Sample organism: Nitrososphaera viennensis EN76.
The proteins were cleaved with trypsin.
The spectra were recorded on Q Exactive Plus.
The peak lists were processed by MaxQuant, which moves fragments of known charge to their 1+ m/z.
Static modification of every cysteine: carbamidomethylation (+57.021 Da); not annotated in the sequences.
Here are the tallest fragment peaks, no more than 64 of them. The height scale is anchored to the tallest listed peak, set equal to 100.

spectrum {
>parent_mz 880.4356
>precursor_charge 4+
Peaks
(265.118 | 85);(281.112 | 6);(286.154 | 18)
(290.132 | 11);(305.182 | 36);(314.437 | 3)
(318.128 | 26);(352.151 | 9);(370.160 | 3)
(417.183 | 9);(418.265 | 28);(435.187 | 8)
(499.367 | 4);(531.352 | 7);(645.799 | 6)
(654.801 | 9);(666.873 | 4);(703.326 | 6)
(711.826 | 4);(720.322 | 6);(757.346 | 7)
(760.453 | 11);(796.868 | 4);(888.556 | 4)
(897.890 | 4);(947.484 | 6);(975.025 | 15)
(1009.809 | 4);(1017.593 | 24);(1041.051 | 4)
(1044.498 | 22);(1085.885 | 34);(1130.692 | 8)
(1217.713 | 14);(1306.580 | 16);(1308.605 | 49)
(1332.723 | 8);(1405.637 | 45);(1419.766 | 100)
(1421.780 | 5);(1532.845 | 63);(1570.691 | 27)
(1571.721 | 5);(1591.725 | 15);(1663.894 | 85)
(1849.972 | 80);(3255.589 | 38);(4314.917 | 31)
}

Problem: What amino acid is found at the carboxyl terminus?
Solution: Lysine [K].

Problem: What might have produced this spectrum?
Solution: TYSTVGLREDADMMVWMISDSIEKTQILASK, firm

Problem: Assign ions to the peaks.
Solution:
  265.12 b2
  286.15 internal VW
  290.13 internal WM-CO
  305.18 y3
  318.13 internal WM
  352.15 b3
  418.27 y4
  435.19 b4-H2O
  531.35 y5
  645.80 b12-H2O 2+
  654.80 b12 2+
  666.87 y12 2+
  720.32 b13 2+
  760.45 y7
  888.56 y8
  975.03 y17 2+
  1017.59 y9
  1130.69 y10
  1217.71 y11
  1308.61 b12
  1332.72 y12
  1419.77 y13
  1532.85 y14
  1570.69 b14
  1663.89 y15
  1849.97 y16